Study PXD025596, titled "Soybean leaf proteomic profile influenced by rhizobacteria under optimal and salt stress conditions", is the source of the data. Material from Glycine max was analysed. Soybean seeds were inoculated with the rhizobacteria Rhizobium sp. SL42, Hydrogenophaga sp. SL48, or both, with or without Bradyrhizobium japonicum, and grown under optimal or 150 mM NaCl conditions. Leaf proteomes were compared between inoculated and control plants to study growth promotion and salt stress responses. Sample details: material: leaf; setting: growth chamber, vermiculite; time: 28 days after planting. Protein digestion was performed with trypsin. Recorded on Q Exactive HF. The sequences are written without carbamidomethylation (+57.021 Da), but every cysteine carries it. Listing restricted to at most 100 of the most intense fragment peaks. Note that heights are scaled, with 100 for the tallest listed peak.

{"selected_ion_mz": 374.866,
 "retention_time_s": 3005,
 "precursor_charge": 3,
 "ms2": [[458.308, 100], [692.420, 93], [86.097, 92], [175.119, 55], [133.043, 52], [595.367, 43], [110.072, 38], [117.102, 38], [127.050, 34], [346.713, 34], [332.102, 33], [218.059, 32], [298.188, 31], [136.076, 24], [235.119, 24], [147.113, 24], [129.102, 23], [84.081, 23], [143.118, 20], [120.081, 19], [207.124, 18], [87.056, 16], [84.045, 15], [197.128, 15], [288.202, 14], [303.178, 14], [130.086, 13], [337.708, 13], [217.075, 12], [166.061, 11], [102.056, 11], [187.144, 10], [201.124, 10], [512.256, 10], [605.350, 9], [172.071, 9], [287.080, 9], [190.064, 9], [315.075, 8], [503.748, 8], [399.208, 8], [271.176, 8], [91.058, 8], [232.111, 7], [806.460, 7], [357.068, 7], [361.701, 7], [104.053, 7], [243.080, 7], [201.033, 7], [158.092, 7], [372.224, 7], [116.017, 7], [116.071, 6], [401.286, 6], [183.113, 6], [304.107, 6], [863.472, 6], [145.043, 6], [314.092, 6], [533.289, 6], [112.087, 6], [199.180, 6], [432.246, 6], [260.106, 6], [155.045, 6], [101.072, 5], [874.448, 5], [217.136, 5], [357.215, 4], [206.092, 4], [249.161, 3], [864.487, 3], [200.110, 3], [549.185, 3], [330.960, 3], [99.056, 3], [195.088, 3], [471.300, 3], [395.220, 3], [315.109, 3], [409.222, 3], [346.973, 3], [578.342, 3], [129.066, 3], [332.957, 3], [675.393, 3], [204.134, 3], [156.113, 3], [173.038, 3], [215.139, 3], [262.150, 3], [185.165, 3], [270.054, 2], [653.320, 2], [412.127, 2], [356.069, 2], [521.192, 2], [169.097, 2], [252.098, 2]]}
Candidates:
  VCGNPHGLIR [0.99]
Modifications: only the fixed ones; Formula: C47H79N17O13S; Calculated monoisotopic mass: 1121.5764 Da; Bond coverage: 9 of 9; Source protein: 40S ribosomal protein S29 (GLYMA_10G258500, A0A0R0I6D2); Location: 23-32; Order not fixed by the main ion series: none
Peaks accounted for: imm. L/I (86.097), imm. N (87.056), imm. H (110.072), imm. R-NH3 (112.087), imm. C(cam) (133.043), y1-NH3 (158.092), int GN (172.071), y1 (175.119), int CG-CO (190.064), int HG (195.088), int PH-CO (207.124), int CG (218.059), a2 (232.111), int PH (235.119), b2 (260.106), y2-NH3 (271.176), y2 (288.202), y5++ (298.188), int CGN (332.102), y6++ (346.713), y7-NH3++ (395.220), y3 (401.286), y8++ (432.246), y4 (458.308), y9-NH3++ (503.748), y9++ (512.256), y5-NH3 (578.342), y5 (595.367), y6-NH3 (675.393), y6 (692.420), y7 (806.460)